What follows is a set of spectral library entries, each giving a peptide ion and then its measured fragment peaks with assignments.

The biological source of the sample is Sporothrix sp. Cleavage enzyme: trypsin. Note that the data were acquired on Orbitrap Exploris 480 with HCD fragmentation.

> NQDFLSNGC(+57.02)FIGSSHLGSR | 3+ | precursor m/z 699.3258
120.081 = 79 immonium F
129.102 = 37
132.077 = 37
133.044 = 9 immonium C(cam)
136.076 = 26
143.118 = 9
147.112 = 15
156.078 = 8
159.092 = 12
169.134 = 8
175.120 = 24 y(1)
183.149 = 13
185.166 = 9
186.088 = 8
195.114 = 10
201.124 = 10 internal-LS
211.145 = 11
212.141 = 10
213.161 = 8
215.140 = 13
226.083 = 26 b(2)-17
226.119 = 26
227.177 = 8
229.155 = 25
230.113 = 21
233.166 = 10
235.110 = 11 internal-DF-28
243.109 = 32 b(2)
244.130 = 21
259.105 = 8 internal-SNG
263.103 = 14 internal-DF
263.150 = 10
278.151 = 9
319.173 = 22 y(3)
323.173 = 17
324.084 = 9
331.161 = 11
341.109 = 10 b(3)-17
341.184 = 9
358.134 = 23 b(3)
363.178 = 8
400.705 = 10 y(8)^2+
428.214 = 23
432.257 = 10 y(4)
473.286 = 10
527.284 = 8
542.265 = 11
569.312 = 10 y(5)
587.294 = 31
639.310 = 10 y(12)^2+
656.345 = 12 y(6)
657.330 = 10
682.357 = 9
684.364 = 10
689.330 = 11
701.442 = 22
739.843 = 14 y(14)^2+
743.378 = 16 y(7)
800.401 = 100 y(8)
887.500 = 11
913.488 = 38 y(9)
1043.588 = 11
1060.552 = 24 y(10)
1277.618 = 11 y(12)
ID confidence: secure

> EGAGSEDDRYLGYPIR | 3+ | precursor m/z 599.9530
120.081 = 30
129.066 = 17
129.102 = 55
130.086 = 31
136.076 = 42 immonium Y
141.066 = 18
147.113 = 43
157.134 = 86
159.077 = 22 a(2)
159.093 = 19
169.061 = 16 b(2)-18
169.134 = 17
175.119 = 41 y(1)
183.113 = 36
183.148 = 14
185.056 = 21
185.129 = 41
187.071 = 27 b(2)
197.128 = 15
199.181 = 13
201.124 = 63
203.066 = 19
204.134 = 24
212.104 = 13
217.082 = 23
229.119 = 76
231.062 = 27
240.100 = 33 b(3)-18
244.132 = 14
244.168 = 17
245.077 = 39
258.111 = 21 b(3)
275.178 = 34
358.162 = 20
360.103 = 16
373.134 = 21
385.259 = 18 y(3)
390.199 = 49
486.220 = 30
489.268 = 56
519.302 = 17 y(8)^2+
576.814 = 30 y(9)^2+
602.352 = 100
605.342 = 25 y(5)
621.315 = 13
634.327 = 20 y(10)^2+
698.851 = 19 y(11)^2+
703.412 = 19
715.444 = 69
742.360 = 21 y(12)^2+
746.926 = 16
770.877 = 38 y(13)^2+
826.475 = 17
832.958 = 13
837.390 = 27
843.514 = 22
908.426 = 34
925.998 = 14
955.615 = 67
972.540 = 36
1087.565 = 44
1094.505 = 27
1165.545 = 15
1268.752 = 29
ID confidence: secure

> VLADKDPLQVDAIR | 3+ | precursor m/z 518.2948
120.081 = 30
129.102 = 42
130.086 = 10
136.076 = 89
141.066 = 18
141.102 = 5
147.113 = 16
149.045 = 35
159.093 = 6
167.056 = 19
175.119 = 16 y(1)
183.149 = 6
185.092 = 4
185.165 = 31 a(2)
186.123 = 4
187.071 = 7
197.128 = 4
199.109 = 4
201.124 = 4
207.113 = 19
213.160 = 10 b(2)
215.139 = 4
221.084 = 7
223.063 = 7
226.119 = 11
226.155 = 4
229.155 = 36
234.145 = 6
235.109 = 4
239.095 = 7
244.130 = 9
254.149 = 10
281.051 = 37
299.062 = 100
308.158 = 5
333.191 = 7
344.977 = 25
359.029 = 16
359.241 = 10 y(3)
412.183 = 4
415.037 = 30
430.193 = 11
432.246 = 11
474.267 = 10 y(4)
482.284 = 6
529.202 = 7
541.349 = 7
572.250 = 4
573.342 = 9 y(5)
600.240 = 7
612.336 = 14
630.825 = 4
635.341 = 6 y(11)^2+
636.344 = 6
671.379 = 7
676.333 = 19
683.295 = 5
701.396 = 11 y(6)
713.331 = 4
725.419 = 4
749.431 = 4
866.499 = 6
911.531 = 36 y(8)
1026.555 = 8 y(9)
ID confidence: secure

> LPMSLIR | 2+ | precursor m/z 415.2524
120.081 = 7
126.055 = 2
127.087 = 1
129.102 = 4
130.086 = 2
133.086 = 12
136.076 = 3
143.118 = 3
147.113 = 2
153.103 = 4
155.082 = 3
156.077 = 2
157.133 = 1
158.092 = 2 y(1)-17
159.077 = 1
159.092 = 3
171.113 = 3
173.129 = 2
175.119 = 11 y(1)
177.112 = 2
183.149 = 26 a(2)
187.071 = 1
188.071 = 6
197.129 = 1
201.104 = 6
201.127 = 4
205.097 = 7
209.093 = 1
211.144 = 21 b(2)
215.139 = 11
217.134 = 1
226.494 = 1
229.100 = 2
229.155 = 1
243.134 = 4
244.167 = 1
245.111 = 4
271.177 = 1 y(2)-17
284.125 = 3
284.197 = 2
288.203 = 1 y(2)
302.150 = 100
314.156 = 1
318.129 = 1
326.969 = 2
344.976 = 24
345.030 = 1
358.710 = 18 y(6)^2+
401.178 = 1
401.287 = 1 y(3)
418.201 = 2
455.261 = 3
488.320 = 18 y(4)
584.309 = 2
588.310 = 23
601.360 = 2
619.361 = 22 y(5)
699.343 = 1
716.413 = 13 y(6)
717.350 = 11
718.379 = 2
ID confidence: secure

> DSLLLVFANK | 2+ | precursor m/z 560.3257
120.081 = 99 immonium F
129.102 = 75 y(1)-18
130.087 = 22 y(1)-17
136.076 = 41
143.119 = 9
147.113 = 45 y(1)
157.133 = 38
159.091 = 14
163.087 = 16
171.113 = 9
173.056 = 14
173.128 = 14 internal-SL-28
175.071 = 25 a(2)
175.119 = 26
185.056 = 9 b(2)-18
185.129 = 24
185.165 = 29 internal-LV-28
187.108 = 8
197.129 = 9
199.181 = 33 internal-LL-28
201.123 = 16 internal-SL
203.066 = 36 b(2)
213.088 = 12
213.160 = 23 internal-LV
215.140 = 9
219.113 = 12 internal-FA
219.150 = 8 internal-VF-28
226.119 = 32
226.491 = 13
227.176 = 32 internal-LL
229.155 = 13
230.114 = 10
243.137 = 9
244.094 = 16
244.130 = 22 y(2)-17
245.113 = 9
247.145 = 13 internal-VF
248.160 = 11
261.156 = 43 y(2)
270.146 = 18
284.197 = 8
298.140 = 100 b(3)-18
315.167 = 9 y(3)-17
316.150 = 50 b(3)
326.244 = 11 internal-LLV
332.194 = 39 y(3)
360.229 = 12 internal-LVF
429.236 = 23 b(4)
440.252 = 12
464.725 = 22
468.248 = 11
479.261 = 60 y(4)
530.243 = 9
538.259 = 11
578.330 = 55 y(5)
584.804 = 9
641.352 = 10
658.391 = 11
691.416 = 78 y(6)
804.498 = 43 y(7)
805.488 = 23
831.386 = 15
907.485 = 10
928.433 = 17
ID confidence: secure